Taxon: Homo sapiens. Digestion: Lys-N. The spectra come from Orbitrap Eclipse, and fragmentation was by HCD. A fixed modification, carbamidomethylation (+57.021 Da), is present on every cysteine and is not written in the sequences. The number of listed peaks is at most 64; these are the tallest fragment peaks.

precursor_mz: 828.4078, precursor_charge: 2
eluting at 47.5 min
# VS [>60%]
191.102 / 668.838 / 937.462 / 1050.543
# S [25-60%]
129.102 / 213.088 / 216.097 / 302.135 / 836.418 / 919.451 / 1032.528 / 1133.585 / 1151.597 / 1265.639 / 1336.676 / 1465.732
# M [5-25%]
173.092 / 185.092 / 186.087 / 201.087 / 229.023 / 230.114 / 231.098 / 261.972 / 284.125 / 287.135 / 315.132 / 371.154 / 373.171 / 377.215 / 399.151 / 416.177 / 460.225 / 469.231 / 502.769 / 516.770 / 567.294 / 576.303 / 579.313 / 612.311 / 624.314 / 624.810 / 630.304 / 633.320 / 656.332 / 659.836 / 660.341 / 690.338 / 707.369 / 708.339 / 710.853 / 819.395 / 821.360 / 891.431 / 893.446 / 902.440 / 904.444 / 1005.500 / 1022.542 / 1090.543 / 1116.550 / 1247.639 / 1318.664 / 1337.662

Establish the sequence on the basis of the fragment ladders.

A precursor at m/z 828.4078 with charge 2+ means a neutral mass of 1654.801 Da.

b ladder, read from the N-terminal end, beginning with a proton (1.007):
b? 377.215: +376.208 = unidentified residues
b? 579.313: +202.098 = possibly T + T
b? 707.369: +128.056 = Q
b? 836.418: +129.049 = E
b? 937.462: +101.044 = T
b? 1050.543: +113.081 = L/I
b? 1151.597: +101.054 = T
b? 1265.639: +114.042 = N
b? 1336.676: +71.037 = A
b? 1465.732: +129.056 = E
Interval from the last b ion to the full peptide (MH+ less H2O): 172.07 = possibly A + T, or D + G

Putting the steps together: <376.208><202.098>QETLTNAE<172.07>. This is not a full sequence. Leu and Ile weigh the same, so both are written L.

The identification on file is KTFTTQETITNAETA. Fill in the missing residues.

- KTF: calculated 376.211, observed 376.208
- TT: calculated 202.095, observed 202.098
- TA: calculated 172.085, observed 172.07
Peptide mass: 1654.805 Da (calculated).

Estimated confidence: 99%
Peak identities: y2 +TA (191.10) | b3 +KTF (377.22) | b5 +TT (579.31) | b6 +Q (707.37) | b7 +E (836.42) | b8 +T (937.46) | b8++ (469.23) | b9 +I (1050.54) | b10 +T (1151.60) | b10++ (576.30) | b11 +N (1265.64) | b11++ (633.32) | b12 +A (1336.68) | b12++ (668.84) | b13 +E (1465.73) | y2-H2O (173.09) | y3-H2O (302.14) | y4-H2O (373.17) | b6-NH3 (690.34) | b8-H2O (919.45) | b8-H2O++ (460.23) | b9-H2O (1032.53) | b9-H2O++ (516.77) | b10-H2O (1133.59) | b10-H2O++ (567.29) | b11-H2O (1247.64) | b11-H2O++ (624.31) | b11-NH3++ (624.81) | b12-H2O (1318.66) | b12-H2O++ (659.84) | parent-H2O++ (819.40) | NA internal (186.09) | AE internal (201.09) | ET-H2O internal (213.09) | TN internal (216.10) | TQ internal (230.11) | ET internal (231.10) | TNA internal (287.14) | NAE internal (315.13) | TNAE internal (416.18) | b12-H2O++ M+1 (660.34)